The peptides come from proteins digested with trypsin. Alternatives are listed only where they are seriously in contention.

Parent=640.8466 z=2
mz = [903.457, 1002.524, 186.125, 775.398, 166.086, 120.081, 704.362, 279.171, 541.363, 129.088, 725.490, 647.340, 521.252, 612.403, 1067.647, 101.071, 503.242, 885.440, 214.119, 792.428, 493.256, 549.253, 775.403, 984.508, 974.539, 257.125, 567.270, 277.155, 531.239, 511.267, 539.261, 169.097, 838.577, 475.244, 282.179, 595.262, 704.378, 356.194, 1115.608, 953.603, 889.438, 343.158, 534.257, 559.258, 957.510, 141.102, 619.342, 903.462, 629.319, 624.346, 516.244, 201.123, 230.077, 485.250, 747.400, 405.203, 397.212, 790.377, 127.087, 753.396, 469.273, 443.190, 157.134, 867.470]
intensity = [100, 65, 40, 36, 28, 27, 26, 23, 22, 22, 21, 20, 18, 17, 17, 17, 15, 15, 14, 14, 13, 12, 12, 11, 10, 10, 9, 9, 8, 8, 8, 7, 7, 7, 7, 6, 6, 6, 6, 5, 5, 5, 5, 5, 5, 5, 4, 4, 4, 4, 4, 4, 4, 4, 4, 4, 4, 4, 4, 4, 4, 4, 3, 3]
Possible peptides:
1) KFEEIGAQVLF 99%
Mods: none | Theoretical neutral mass: 1279.6812 Da | Error: -2.0 ppm | Intensity explained: 51% | Bonds covered: 7 of 10 | Neutral mass: 1279.679 Da | Residues the ladder does not order: K1-E4
Ion assignments: imm(Q) at 101.071 | imm(F) at 120.081 | y1 at 166.086 | internal-GAQ at 257.125 | y2 at 279.171 | internal-GAQV at 356.194 | b9-NH3++ at 493.256 | b4-H2O at 516.244 | b4 at 534.257 | a5 at 619.342 | b5 at 647.340 | b6 at 704.362 | a7 at 747.400 | b7 at 775.398 | b8-H2O at 885.440 | b8 at 903.457 | b9-H2O at 984.508 | b9 at 1002.524 | b10 at 1115.608